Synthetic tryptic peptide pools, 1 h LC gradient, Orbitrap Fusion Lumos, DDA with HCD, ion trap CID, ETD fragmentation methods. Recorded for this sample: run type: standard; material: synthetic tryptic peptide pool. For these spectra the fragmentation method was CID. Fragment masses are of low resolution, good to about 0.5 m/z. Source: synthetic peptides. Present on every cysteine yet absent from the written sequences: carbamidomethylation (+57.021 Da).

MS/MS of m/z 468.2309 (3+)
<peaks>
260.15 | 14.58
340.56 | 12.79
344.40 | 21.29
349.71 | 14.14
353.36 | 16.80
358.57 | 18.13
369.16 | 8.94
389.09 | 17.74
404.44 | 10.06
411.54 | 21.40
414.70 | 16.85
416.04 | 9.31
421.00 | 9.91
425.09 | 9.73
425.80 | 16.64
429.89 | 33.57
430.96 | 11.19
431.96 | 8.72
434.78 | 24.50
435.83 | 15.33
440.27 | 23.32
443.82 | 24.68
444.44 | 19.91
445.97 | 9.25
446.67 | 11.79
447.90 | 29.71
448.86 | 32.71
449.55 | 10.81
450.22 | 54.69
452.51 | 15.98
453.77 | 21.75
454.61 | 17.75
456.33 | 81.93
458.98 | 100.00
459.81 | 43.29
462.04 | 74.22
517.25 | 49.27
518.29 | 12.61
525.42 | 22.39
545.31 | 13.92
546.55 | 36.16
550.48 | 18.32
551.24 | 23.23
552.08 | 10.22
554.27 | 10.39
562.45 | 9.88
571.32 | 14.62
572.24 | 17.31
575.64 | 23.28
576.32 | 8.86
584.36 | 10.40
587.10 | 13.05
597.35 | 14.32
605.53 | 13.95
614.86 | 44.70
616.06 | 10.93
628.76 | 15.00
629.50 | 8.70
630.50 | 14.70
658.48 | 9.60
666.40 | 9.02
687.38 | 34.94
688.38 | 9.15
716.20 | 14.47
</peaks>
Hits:
1. SSHSSTEGLQELK	99%
Modifications: none
Mass error: -1.9 ppm
Explained intensity: 24%
Cleavages seen: 9 of 12
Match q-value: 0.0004
Measured neutral mass: 1401.671 Da
Specificity: one end was not made by the enzyme
Assignments: 260.15 (y2), 344.40 (y6(2+)), 443.82 (b9(2+)), 517.25 (y4), 518.29 (y4 isotope), 546.55 (y10(2+)), 572.24 (b11(2+)), 587.10 (b6), 614.86 (y11(2+)), 628.76 (b12(2+)), 630.50 (y5), 658.48 (y12(2+)), 687.38 (y6), 688.38 (y6 isotope), 716.20 (b7)